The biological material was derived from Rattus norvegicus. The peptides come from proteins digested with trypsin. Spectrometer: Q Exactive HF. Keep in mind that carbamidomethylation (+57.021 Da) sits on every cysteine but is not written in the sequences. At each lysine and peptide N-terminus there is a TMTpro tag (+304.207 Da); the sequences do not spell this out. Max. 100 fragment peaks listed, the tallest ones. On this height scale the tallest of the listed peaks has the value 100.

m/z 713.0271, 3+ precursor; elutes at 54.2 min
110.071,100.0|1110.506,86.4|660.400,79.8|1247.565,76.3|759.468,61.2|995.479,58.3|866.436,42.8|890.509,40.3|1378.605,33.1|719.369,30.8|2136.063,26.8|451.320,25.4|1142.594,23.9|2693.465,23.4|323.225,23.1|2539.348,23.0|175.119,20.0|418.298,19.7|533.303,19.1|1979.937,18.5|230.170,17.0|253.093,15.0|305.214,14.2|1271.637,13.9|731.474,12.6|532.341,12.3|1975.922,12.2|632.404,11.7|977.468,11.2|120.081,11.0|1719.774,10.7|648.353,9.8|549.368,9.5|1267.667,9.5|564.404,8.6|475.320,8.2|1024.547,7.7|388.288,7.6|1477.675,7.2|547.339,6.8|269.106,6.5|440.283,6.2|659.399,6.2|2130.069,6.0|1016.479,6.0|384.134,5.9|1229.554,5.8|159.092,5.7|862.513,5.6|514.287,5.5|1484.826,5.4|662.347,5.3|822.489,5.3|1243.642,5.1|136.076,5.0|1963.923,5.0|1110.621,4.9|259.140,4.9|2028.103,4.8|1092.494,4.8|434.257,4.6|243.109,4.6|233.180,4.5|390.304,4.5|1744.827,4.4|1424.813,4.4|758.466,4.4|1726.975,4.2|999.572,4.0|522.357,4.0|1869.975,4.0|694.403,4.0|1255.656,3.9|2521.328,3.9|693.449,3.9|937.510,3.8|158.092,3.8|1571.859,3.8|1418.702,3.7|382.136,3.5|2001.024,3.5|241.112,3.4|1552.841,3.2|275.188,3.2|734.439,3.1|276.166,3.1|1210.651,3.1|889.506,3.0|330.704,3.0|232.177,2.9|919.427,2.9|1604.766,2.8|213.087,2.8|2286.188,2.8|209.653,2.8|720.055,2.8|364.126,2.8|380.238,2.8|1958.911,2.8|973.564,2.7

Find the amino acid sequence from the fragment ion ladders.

Precursor (3+) at m/z 713.0271: neutral mass 2136.059 Da.

From the C-terminus, the y series, with water plus one proton (19.018) as its origin:
y1 175.119: +156.101 = R
y2 276.166: +101.047 = T
y(n) 533.303: +257.137 = perhaps R + T (order unknown)
y(n) 662.347: +129.044 = E
y(n) 719.369: +57.022 = G
y(n) 866.436: +147.067 = F
y(n) 995.479: +129.043 = E
y(n) 1110.506: +115.027 = D
y(n) 1247.565: +137.059 = H
y(n) 1378.605: +131.040 = M
y(n) 1477.675: +99.070 = V
y(n) 1719.774: +242.099 = perhaps N + Q (order unknown)
Final y -> MH+: 417.29 = L/I with the terminal +304.21

Beginning at a proton (1.007), read the b ions from the N-terminus:
b1 418.298: +417.291 = L/I with the terminal +304.21
b2 475.320: +57.022 = G
b3 532.341: +57.021 = G
b4 660.400: +128.059 = Q
b5 759.468: +99.068 = V
b6 890.509: +131.041 = M
b8 1142.594: +252.085 = perhaps D + H (order unknown)
b9 1271.637: +129.043 = E
b10 1418.702: +147.065 = F
b(n) 1604.766: +186.064 = perhaps W, or A + D, or E + G (order unknown)

Combined: LGGQVMHDEFGE(257.137 Da)TR. These steps give only the mass of each gap. Read L as L or I.

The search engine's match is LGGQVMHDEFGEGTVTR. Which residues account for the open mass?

The gap of 257.137 is GTV, calculated 257.138.
The peptide's calculated mass is 2136.059 Da.

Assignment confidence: 99%
Peak labels:
m/z 175.119: y1 +R
m/z 276.166: y2 +T
m/z 533.303: y5 +GTV
m/z 662.347: y6 +E
m/z 719.369: y7 +G
m/z 866.436: y8 +F
m/z 995.479: y9 +E
m/z 1110.506: y10 +D
m/z 1247.565: y11 +H
m/z 1378.605: y12 +M
m/z 1477.675: y13 +V
m/z 1719.774: y16 +GGQ
m/z 418.298: b1 +L
m/z 475.320: b2 +G
m/z 532.341: b3 +G
m/z 660.400: b4 +Q
m/z 759.468: b5 +V
m/z 890.509: b6 +M
m/z 514.287: b7++ +H
m/z 1142.594: b8 +D
m/z 1271.637: b9 +E
m/z 1418.702: b10 +F
m/z 1604.766: b12 +GE
m/z 158.092: y1-NH3
m/z 259.140: y2-NH3
m/z 977.468: y9-H2O
m/z 1092.494: y10-H2O
m/z 1229.554: y11-H2O
m/z 1744.827: b14-H2O
m/z 390.304: a1
m/z 632.404: a4
m/z 731.474: a5
m/z 862.513: a6
m/z 1243.642: a9
m/z 241.112: MH-CO internal
m/z 243.109: GGQ internal
m/z 253.093: HD internal
m/z 269.106: MH internal
m/z 364.126: HDE-H2O internal
m/z 382.136: HDE internal
m/z 384.134: MHD internal
m/z 110.071: imm H
m/z 120.081: imm F
m/z 305.214: cleaved tag